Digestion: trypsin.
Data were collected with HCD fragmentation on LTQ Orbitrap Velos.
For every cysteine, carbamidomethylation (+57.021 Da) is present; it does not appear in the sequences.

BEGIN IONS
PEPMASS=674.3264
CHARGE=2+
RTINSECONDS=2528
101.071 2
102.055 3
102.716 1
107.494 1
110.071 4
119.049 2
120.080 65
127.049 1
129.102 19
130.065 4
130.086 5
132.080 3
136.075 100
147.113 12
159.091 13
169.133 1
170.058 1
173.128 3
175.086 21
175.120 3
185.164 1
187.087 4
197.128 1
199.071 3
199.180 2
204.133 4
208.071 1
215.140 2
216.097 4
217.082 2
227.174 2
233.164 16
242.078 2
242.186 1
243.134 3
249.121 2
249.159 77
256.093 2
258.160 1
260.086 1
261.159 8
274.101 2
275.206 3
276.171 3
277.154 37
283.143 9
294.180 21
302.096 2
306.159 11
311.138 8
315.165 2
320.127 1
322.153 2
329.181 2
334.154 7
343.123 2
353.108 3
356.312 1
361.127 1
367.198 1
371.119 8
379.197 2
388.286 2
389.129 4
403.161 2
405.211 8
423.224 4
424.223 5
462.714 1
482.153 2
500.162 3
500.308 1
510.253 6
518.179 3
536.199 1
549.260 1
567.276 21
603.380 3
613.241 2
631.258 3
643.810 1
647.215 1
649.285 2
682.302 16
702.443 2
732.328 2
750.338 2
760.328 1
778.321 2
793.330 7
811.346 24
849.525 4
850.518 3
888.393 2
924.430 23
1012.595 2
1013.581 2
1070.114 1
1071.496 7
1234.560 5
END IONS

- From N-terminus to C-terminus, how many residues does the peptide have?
  It has 11 residues.

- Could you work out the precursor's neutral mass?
  Subtract 1.00728 from the m/z and multiply the result by 2: 1346.638 Da.

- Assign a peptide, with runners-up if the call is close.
  LYFLEDGSEFK (prob. 99%)

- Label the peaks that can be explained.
  y(1) at 147.113 | y(2) at 294.180 | y(3) at 423.224 | y(4) at 510.253 | y(5) at 567.276 | y(6) at 682.302 | y(7) at 811.346 | y(8) at 924.430 | y(8)++ at 462.714 | y(9) at 1071.496 | y(10) at 1234.560 | b(2) at 277.154 | b(3) at 424.223 | y(1)-H2O at 129.102 | y(1)-NH3 at 130.086 | y(2)-H2O at 276.171 | y(3)-H2O at 405.211 | y(5)-H2O at 549.260 | y(7)-H2O at 793.330 | a(2) at 249.159 | int(SE-H2O) at 199.071 | int(LE-CO) at 215.140 | int(SE) at 217.082 | int(FL-CO) at 233.164 | int(DGS-H2O) at 242.078 | int(LE) at 243.134 | int(GSE-H2O) at 256.093 | int(DGS) at 260.086 | int(FL) at 261.159 | int(GSE) at 274.101 | int(YF-CO) at 283.143 | int(EDG) at 302.096 | int(YF) at 311.138 | int(EDGS) at 389.129 | imm(E) at 102.055 | imm(F) at 120.080 | imm(Y) at 136.075

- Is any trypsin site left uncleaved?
  No.

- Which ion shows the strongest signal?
  The ion observed at m/z 136.075 is imm(Y). It represents the immonium ion of tyrosine.

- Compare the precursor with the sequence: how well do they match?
  That is an error of -0.9 ppm, since the calculated m/z is 674.3270.